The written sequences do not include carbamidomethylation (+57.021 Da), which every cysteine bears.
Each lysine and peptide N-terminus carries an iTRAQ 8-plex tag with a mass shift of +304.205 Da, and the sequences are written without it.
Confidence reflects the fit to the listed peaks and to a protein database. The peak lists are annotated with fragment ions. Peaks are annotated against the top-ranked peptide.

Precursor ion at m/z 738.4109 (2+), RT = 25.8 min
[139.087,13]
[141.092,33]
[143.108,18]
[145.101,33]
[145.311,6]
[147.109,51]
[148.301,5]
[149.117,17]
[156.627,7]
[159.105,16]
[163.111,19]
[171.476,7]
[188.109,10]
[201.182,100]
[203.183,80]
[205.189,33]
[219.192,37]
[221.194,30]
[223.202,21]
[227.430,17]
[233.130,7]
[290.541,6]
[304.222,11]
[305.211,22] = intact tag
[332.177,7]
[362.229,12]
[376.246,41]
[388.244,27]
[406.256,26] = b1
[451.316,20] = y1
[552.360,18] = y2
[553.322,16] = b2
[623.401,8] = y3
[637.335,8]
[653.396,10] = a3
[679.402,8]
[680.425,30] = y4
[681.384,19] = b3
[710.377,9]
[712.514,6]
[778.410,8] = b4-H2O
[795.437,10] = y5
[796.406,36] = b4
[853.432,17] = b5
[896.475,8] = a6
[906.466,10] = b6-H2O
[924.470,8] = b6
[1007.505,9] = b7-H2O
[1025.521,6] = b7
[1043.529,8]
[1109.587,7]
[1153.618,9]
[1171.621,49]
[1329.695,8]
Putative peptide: TFQDGATK (confidence 90%)
Molecular formula: C51[13C]14H106N16[15N]2O20
Calculated monoisotopic mass: 1474.8241 Da
Intensity explained: 27%
Cleavages seen: 7 of 7
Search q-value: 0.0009
Precursor neutral mass: 1474.807 Da

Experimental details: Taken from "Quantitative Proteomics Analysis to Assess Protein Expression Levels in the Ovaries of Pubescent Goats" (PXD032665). The sample is from Capra hircus. Ovarian proteins extracted, trypsin digested, iTRAQ labelled and pooled; Easy-nLC 1200 C18 nano-LC (60 min gradient) coupled to Orbitrap Exploris 480, nano-ESI positive, data-dependent acquisition with HCD. Sample details: strain: Anhui white goat; material: ovary; itraq mix: prepubertal and pubertal ovaries. Enzyme used for proteolysis: trypsin.